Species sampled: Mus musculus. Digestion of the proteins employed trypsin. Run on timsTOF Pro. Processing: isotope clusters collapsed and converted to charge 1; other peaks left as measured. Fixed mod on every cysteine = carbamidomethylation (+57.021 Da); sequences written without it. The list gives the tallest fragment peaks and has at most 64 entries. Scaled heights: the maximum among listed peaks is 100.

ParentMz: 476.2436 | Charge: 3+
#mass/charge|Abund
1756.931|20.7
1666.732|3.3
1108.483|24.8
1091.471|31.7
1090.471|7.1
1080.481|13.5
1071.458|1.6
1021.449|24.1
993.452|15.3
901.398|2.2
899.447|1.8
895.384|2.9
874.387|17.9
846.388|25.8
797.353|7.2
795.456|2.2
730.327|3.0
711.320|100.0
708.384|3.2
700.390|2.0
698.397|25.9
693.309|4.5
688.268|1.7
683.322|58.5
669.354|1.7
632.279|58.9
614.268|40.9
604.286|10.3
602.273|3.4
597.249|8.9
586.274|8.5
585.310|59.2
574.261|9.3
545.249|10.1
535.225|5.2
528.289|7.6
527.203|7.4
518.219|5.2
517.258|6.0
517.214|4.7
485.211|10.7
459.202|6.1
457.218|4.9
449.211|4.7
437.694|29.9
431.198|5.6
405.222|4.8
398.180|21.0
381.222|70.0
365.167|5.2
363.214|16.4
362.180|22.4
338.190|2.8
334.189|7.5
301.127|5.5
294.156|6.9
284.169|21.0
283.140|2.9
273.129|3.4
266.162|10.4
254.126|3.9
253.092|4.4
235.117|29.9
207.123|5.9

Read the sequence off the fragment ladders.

Precursor m/z 476.2436, charge 3+, neutral mass 1425.709 Da.

For the y series, read from the C-terminus and start from water plus a proton (19.018):
y2 284.169: +265.151 = perhaps H + K (order unknown)
y3 381.222: +97.053 = P
y4 528.289: +147.067 = F
y5 585.310: +57.021 = G
y6 698.397: +113.087 = L/I
y7 795.456: +97.059 = P
Remainder from the last y ion to MH+: 631.26 = residues left unassigned

b series, read from the N-terminus, beginning at a proton (1.007):
b2 235.117: +234.110 = perhaps A + Y, or F + S, or H + P (order unknown)
b3 398.180: +163.063 = Y
b4 545.249: +147.069 = F
b5 632.279: +87.030 = S
b ion 899.447: +267.168 = residues left unassigned

These steps get as far as {234.110}YFSPLGFP{265.151}, leaving the gaps open. Each L may be isoleucine.

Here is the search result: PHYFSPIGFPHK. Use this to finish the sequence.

234.110: PH, 234.112 by calculation
265.151: HK, 265.154 by calculation
Peptide mass: 1425.719 Da (calculated).

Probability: 99%
Marked peaks: a2 207.123 | b2 235.117 | y2-H2O 266.162 | b4++ 273.129 | y2 284.169 | int. HY 301.127 | y3-H2O 363.214 | b6++ 365.167 | y3 381.222 | b3 398.180 | y4 528.289 | int. HYFS 535.225 | b4 545.249 | y5 585.310 | a5 604.286 | b5-H2O 614.268 | b5 632.279 | y6 698.397 | b6-H2O 711.320 | y7 795.456 | b8 899.447